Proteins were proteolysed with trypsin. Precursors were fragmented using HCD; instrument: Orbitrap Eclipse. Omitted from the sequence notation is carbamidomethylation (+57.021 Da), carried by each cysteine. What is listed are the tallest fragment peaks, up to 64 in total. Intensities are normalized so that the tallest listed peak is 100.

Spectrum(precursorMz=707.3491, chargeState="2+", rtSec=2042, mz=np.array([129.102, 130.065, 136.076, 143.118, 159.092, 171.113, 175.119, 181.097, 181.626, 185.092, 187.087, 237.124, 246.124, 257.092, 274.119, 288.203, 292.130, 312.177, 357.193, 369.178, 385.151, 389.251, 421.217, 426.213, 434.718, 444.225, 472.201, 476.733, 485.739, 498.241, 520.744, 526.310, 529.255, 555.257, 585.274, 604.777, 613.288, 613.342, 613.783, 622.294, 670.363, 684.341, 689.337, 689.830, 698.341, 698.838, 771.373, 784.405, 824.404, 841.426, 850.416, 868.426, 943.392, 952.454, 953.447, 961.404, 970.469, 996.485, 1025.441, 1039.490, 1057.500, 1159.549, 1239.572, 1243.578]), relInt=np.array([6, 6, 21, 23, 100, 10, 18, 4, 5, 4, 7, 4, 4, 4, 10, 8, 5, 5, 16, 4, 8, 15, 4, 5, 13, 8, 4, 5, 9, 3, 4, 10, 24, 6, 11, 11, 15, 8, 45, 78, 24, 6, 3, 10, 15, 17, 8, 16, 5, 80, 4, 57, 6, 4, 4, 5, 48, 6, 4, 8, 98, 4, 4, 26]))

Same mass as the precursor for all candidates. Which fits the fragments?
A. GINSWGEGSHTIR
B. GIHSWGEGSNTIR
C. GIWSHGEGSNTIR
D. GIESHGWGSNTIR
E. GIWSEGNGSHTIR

E fits best.

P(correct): 0.99
Annotation: 143.12 (a2+); 159.09 (W immonium); 171.11 (b2+); 175.12 (y1+); 246.12 (int WS-CO); 274.12 (int WS); 288.20 (y2+); 357.19 (b3+); 389.25 (y3+); 421.22 (y8++); 426.21 (b4-H2O+); 444.23 (b4+); 476.73 (y9-H2O++); 485.74 (y9++); 520.74 (y10-NH3++); 526.31 (y4+); 529.26 (y10++); 555.26 (b5-H2O+); 613.29 (y11-H2O++); 613.34 (y5+); 613.78 (y11-NH3++); 622.29 (y11++); 670.36 (y6+); 698.34 (precursor-H2O++); 698.84 (precursor-NH3++); 784.41 (y7+); 824.40 (y8-NH3+); 841.43 (y8+); 952.45 (y9-H2O+); 953.45 (y9-NH3+); 970.47 (y9+); 1025.44 (b10+); 1039.49 (y10-H2O+); 1057.50 (y10+); 1239.57 (b12+); 1243.58 (y11+)